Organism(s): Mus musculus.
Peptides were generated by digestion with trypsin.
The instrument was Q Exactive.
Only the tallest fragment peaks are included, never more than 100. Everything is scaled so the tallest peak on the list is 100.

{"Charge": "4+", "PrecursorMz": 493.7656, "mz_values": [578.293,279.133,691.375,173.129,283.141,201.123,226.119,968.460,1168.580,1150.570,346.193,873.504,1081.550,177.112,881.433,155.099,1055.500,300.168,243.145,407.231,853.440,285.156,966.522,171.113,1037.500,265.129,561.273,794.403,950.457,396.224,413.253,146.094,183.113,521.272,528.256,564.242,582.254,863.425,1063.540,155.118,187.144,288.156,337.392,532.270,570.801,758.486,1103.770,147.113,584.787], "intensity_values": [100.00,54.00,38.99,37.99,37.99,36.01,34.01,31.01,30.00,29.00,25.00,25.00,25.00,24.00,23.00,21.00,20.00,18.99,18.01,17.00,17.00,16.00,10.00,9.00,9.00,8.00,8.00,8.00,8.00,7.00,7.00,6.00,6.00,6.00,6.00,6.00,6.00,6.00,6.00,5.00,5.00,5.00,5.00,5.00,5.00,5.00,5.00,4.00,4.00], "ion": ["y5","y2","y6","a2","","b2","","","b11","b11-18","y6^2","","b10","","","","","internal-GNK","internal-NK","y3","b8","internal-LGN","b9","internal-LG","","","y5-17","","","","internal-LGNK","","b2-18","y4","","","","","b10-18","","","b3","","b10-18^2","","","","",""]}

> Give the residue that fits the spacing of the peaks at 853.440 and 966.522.
A gap of 113.082 fits leucine or isoleucine (L/I), residue mass 113.084.

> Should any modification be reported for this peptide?
No, nothing to report.

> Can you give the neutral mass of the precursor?
It is 1971.033 Da, since (m/z − 1.00728) × 4 gives that value.

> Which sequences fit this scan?
LSSSIVHEIDSILGNKPY
Posterior probability: 0.99

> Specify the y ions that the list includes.
y2, y3, y4, y5 and y6.

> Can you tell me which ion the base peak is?
The ion observed at m/z 578.293 is y5. It represents the last 5 residues (GNKPY), charge 1+.

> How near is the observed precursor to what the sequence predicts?
Expected m/z 493.7651; deviation +1.0 ppm.

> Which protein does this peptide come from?
Voltage-gated potassium channel subunit beta-2 (Kcnab2, P62482), residues 343 to 360.